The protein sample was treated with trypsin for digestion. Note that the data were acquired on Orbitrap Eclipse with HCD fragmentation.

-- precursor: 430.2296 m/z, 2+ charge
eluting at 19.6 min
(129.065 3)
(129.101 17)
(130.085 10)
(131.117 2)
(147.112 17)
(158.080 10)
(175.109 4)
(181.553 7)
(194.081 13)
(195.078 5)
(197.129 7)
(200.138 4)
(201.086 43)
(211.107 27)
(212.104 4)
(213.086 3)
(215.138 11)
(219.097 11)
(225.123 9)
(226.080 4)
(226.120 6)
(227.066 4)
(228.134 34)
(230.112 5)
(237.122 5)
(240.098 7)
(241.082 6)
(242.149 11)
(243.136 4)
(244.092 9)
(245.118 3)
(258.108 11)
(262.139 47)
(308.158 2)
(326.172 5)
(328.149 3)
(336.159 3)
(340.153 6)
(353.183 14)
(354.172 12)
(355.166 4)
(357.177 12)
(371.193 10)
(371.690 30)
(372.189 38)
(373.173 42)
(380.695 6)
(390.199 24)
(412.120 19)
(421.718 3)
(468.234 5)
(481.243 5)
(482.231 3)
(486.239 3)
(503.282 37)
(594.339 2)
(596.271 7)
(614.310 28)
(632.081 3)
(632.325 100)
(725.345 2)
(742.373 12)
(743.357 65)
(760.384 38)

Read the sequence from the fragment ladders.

The uncharged mass of the precursor at m/z 430.2296 (2+) is 858.445 Da.

y ladder, read from the C-terminal end, beginning with water plus a proton (19.018):
y1 147.112: +128.094 = K
y2 262.139: +115.027 = D
y3 390.199: +128.060 = Q
y4 503.282: +113.083 = L/I
y5 632.325: +129.043 = E
y6 760.384: +128.059 = Q
End of the y ladder to MH+: 99.07 = V

For the b series, read from the N-terminus and start from a proton (1.007):
b2 228.134: +227.127 = a gap that could be A + R, or L/I + N, or Q + V
b3 357.177: +129.043 = E

Match = VQELQDK, mass (calc.) = 858.445 Da. The masses do not tell L from I, so that choice is not read from the ladders.

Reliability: confident
Fragment assignments:
| m/z | ion |
|---|---|
| 129.101 | y1-H2O |
| 130.085 | y1-NH3 |
| 147.112 | y1 |
| 200.138 | a2 |
| 211.107 | b2-NH3 |
| 228.134 | b2 |
| 230.112 | int QE-CO |
| 240.098 | int QE-H2O |
| 242.149 | int LQ |
| 243.136 | y4-H2O++ |
| 244.092 | int QD |
| 258.108 | int QE |
| 262.139 | y2 |
| 340.153 | b3-NH3 |
| 353.183 | int QEL-H2O |
| 357.177 | b3 |
| 371.193 | int QEL |
| 371.690 | y6-H2O++ |
| 372.189 | y3-H2O |
| 373.173 | y3-NH3 |
| 380.695 | y6++ |
| 390.199 | y3 |
| 421.718 | p-NH3++ |
| 503.282 | y4 |
| 614.310 | y5-H2O |
| 632.325 | y5 |
| 742.373 | y6-H2O |
| 743.357 | y6-NH3 |
| 760.384 | y6 |